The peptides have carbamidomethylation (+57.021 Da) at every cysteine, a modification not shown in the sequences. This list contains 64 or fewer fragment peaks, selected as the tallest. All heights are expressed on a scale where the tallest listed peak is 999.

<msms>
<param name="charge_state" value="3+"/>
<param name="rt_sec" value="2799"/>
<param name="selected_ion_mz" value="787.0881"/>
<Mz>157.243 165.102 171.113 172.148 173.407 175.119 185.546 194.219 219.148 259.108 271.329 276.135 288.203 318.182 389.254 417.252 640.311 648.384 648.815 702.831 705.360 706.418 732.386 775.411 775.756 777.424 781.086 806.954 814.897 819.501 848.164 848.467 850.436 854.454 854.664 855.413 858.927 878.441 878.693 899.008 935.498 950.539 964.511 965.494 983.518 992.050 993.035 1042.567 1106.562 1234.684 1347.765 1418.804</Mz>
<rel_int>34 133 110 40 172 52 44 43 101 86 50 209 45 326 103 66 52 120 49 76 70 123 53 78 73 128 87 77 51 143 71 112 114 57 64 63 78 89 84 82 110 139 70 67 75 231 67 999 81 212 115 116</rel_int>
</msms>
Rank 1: FQTGELAGHALGNLMLFGLLEK - almost certain, 99%
Mods: none
Molecular formula: C108H171N27O30S
Calculated mass: 2358.2406 Da
Mass error: +0.8 ppm
Intensity explained: 56%
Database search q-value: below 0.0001
Observed mass: 2358.242 Da
Peak annotations:
1042.57	b20^2
318.18	internal-LFG
992.05	y19^2
1234.68	y11
276.14	b2
819.50	y7
950.54	y8
706.42	y6
1418.80	y13
1347.77	y12
171.11	internal-LG
781.09	precursor-H2O^3
259.11	b2-NH3
899.01	y17^2
806.95	y15^2
983.52	y19-NH3^2
705.36	b14^2
640.31	b13-NH3^2
648.82	b13^2

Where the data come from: The sample originates from Ferrimicrobium acidiphilum DSM 19497. The sample: strain: DSM 19497; material: cells. The protease here was trypsin. How were the spectra acquired? On Orbitrap Fusion, using HCD.